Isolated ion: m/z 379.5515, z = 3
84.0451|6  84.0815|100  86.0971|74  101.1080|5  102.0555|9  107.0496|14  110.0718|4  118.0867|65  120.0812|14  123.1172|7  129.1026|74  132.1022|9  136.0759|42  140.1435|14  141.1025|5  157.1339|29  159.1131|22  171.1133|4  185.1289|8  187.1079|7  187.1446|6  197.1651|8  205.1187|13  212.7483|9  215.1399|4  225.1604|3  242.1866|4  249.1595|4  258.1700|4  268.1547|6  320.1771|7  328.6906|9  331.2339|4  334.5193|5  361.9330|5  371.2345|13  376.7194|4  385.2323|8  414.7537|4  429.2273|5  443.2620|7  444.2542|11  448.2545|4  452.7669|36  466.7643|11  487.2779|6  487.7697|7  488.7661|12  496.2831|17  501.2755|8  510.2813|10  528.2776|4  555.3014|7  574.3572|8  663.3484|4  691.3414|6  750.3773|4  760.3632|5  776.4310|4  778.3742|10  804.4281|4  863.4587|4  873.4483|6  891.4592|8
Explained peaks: [(84.0451, "Imm-E-H2O"), (84.0815, "Imm-K-NH3"), (86.0971, "Imm-L/I"), (101.1080, "a_1"), (102.0555, "Imm-E"), (118.0867, "y_1"), (136.0759, "Imm-Y"), (187.1079, "y_2-H2O"), (205.1187, "y_2"), (225.1604, "b_2-NH3"), (242.1866, "b_2"), (320.1771, "b_5-NH3++"), (328.6906, "b_5++"), (376.7194, "b_6-NH3++"), (385.2323, "b_6++"), (466.7643, "b_7++"), (501.2755, "b_8-H2O++"), (510.2813, "b_8++"), (528.2776, "int. LEER")]
Interpretation: KLEERLYSV
Confidence: 0.99
Theoretical neutral mass: 1135.6237 Da; Matched intensity: 46%; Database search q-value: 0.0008; Taxon: Homo sapiens; Precursor neutral mass: 1135.633 Da; Order not shown by the fragments: K1-L2, E3-R5

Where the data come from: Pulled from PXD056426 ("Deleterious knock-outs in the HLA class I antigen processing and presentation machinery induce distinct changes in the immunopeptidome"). The sample under study is from Homo sapiens. The sample: strain: HAP1; material: cultured cells; extract: HLA class I immunopeptides (W6/32 immunoprecipitation). These peptides were analyzed without prior protease digestion. Precursors were fragmented using HCD; instrument: Q Exactive HF.